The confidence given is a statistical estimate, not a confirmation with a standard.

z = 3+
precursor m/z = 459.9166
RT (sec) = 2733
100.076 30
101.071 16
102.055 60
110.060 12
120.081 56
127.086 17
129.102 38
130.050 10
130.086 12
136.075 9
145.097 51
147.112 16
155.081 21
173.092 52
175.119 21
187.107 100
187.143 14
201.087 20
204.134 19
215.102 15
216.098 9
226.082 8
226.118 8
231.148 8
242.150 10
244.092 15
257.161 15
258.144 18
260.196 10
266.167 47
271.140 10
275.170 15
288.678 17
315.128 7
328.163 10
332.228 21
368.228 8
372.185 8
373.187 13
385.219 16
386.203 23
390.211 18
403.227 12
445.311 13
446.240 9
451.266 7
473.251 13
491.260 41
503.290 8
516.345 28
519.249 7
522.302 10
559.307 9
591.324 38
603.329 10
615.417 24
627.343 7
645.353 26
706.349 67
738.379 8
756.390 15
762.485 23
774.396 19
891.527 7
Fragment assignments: 102.055 -> imm. E, 120.081 -> imm. F, 129.102 -> y1-H2O, 130.086 -> y1-NH3, 145.097 -> a2, 147.112 -> y1, 155.081 -> b2-H2O, 173.092 -> b2, 226.118 -> b3-H2O, 315.128 -> AEN internal, 332.228 -> y2, 445.311 -> y3, 503.290 -> y8(2+), 516.345 -> y4, 603.329 -> y10(2+), 615.417 -> y5, 762.485 -> y6, 891.527 -> y7
Candidate: TAAENEFVALK(cam)K
P(correct): 75%
Lower-ranked matches: anything else (prob. 25%)
Precursor neutral mass: 1376.728 Da

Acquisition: Organism: Homo sapiens. Enzyme: trypsin. Tandem mass spectra were obtained on Q Exactive by means of HCD fragmentation.